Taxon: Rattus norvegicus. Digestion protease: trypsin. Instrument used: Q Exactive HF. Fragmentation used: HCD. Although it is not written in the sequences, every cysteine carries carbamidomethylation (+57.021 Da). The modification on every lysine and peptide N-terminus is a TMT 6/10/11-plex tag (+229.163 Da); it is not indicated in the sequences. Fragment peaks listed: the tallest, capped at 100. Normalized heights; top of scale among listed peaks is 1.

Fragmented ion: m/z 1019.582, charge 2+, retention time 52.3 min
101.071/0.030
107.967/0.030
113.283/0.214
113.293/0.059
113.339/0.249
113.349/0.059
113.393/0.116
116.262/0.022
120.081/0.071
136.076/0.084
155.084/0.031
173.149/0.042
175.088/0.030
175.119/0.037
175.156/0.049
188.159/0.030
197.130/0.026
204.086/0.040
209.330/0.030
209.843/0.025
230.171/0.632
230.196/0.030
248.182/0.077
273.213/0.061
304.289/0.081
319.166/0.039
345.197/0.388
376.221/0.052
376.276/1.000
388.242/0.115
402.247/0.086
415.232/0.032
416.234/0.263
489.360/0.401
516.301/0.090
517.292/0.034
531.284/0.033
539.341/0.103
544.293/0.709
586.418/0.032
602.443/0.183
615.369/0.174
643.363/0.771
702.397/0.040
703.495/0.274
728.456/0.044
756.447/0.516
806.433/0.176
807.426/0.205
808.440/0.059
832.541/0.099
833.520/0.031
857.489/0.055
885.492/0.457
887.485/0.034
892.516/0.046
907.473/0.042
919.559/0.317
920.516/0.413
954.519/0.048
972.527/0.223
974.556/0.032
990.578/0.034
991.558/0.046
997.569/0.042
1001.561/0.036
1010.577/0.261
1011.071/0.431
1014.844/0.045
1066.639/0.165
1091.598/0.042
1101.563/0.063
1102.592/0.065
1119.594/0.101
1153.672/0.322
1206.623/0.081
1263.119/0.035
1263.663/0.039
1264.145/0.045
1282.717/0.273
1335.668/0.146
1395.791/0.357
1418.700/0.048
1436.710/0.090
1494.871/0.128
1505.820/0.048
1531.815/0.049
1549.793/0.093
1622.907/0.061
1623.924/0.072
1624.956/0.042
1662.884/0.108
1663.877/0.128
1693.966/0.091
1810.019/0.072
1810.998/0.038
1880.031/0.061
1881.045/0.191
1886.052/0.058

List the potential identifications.
DAQVLESFSETLLK - high, 99%

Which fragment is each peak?
  376.28 y1+
  643.36 b4+
  544.29 b3+
  230.17 intact tag
  756.45 b5+
  885.49 b6+
  1011.07 precursor-NH3++
  489.36 y2+
  345.20 b1+
  1395.79 y10+
  1153.67 y8+
  919.56 y6+
  703.50 y4+
  1282.72 y9+
  416.23 b2+
  1010.58 precursor-H2O++
  972.53 b7+
  602.44 y3+
  615.37 a4+
  1066.64 y7+
  1335.67 b10+
  1494.87 y11+
  1663.88 b13+ M+1
  388.24 a2+
  1662.88 b13+
  1119.59 b8+
  832.54 y5+
  1549.79 b12+
  1693.97 y13+
  516.30 a3+
  1436.71 b11+
  1206.62 b9+
  1623.92 y12+ M+1
  120.08 imm. F
  1622.91 y12+
  857.49 a6+
  1418.70 b11-H2O+
  954.52 b7-H2O+
  728.46 a5+
  1091.60 a8+
  101.07 imm. Q

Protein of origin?
Tubulin-specific chaperone D (Tbcd, A0A8I5ZJB6), residues 1017 to 1030; number of other genes with the same peptide: 1.

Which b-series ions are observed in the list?
b1, b2, b3, b4, b5, b6, b7, b8, b9, b10, b11, b12 and b13.